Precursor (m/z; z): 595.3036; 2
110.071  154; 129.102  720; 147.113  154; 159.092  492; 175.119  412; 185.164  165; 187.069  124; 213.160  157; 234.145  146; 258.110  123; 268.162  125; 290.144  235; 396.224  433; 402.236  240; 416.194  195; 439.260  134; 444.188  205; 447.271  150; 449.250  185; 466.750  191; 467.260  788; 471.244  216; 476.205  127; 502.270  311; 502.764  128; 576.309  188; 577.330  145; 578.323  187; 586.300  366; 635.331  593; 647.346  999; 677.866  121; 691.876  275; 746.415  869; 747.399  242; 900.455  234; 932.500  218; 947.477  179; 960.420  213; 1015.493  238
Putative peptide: ADAWVAEKGSR (0.90)
Modified residues: none | Elemental formula: C51H80N16O17 | Error: +3.3 ppm | Neutral mass: 1188.593 Da
Peak annotations:
- 647.346: y6
- 746.415: y7
- 159.092: W immonium
- 175.119: y1
- 586.300: prec-H2O²⁺
- 502.270: y9²⁺
- 1015.493: b10
- 932.500: y8
- 444.188: b4
- 416.194: a4
- 466.750: y8²⁺
- 576.309: y5
- 447.271: y4
- 187.069: b2
- 258.110: b3

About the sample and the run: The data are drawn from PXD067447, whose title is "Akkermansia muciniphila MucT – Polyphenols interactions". Taxonomy: Akkermansia muciniphila ATCC BAA-835. Enzymatic digestion was performed using trypsin. Run on Orbitrap Exploris 480, fragmented with HCD.